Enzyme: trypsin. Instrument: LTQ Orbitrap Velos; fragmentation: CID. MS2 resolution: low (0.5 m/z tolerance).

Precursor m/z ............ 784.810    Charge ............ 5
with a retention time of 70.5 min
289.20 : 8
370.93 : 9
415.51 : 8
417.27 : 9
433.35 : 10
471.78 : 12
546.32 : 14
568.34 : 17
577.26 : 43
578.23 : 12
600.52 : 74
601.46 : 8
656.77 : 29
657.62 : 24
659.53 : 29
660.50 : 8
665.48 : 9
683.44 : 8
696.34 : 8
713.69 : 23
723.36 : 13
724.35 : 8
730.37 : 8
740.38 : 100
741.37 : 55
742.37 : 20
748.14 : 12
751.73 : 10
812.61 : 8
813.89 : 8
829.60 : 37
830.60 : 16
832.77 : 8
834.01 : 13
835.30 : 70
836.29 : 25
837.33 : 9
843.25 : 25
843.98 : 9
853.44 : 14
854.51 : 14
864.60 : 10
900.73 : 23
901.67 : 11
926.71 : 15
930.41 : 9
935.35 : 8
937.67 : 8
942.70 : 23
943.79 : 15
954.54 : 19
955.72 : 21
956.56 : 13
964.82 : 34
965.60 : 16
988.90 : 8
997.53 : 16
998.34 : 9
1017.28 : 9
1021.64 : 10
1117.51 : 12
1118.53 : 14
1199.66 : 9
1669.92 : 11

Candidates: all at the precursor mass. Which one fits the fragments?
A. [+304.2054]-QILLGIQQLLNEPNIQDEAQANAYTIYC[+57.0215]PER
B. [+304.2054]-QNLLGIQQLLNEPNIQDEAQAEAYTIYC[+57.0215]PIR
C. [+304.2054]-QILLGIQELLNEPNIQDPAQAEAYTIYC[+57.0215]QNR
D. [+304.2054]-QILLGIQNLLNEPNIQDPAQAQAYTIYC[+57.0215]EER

Answer C: [+304.2054]-QILLGIQELLNEPNIQDPAQAEAYTIYC[+57.0215]QNR. The b and y ion matches total 11 for A, 9 for B, 17 for C and 5 for D.

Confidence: very high
Identified fragments: y2 at 289.20 | y5^2 at 370.93 | b5^2 at 415.51 | y3 at 417.27 | b1 at 433.35 | b2 at 546.32 | y4 at 577.26 | y4 iso1 at 578.23 | b8^2 at 600.52 | b3 at 659.53 | b3 iso1 at 660.50 | b10^2 at 713.69 | y5-NH3 at 723.36 | y5-NH3 iso1 at 724.35 | y5 at 740.38 | y5 iso1 at 741.37 | b5-NH3 at 812.61 | b5 at 829.60 | b5 iso1 at 830.60 | b12^2 or y6-H2O at 835.30 | y14^2 at 843.25 | y6 at 853.44 | y15^2 at 900.73 | b6 at 942.70 | b6 iso1 at 943.79 | y7 at 954.54 | y16-H2O^2 at 955.72 | y16^2 at 964.82 | b15^2 at 997.53 | y8 at 1117.51 | b8 at 1199.66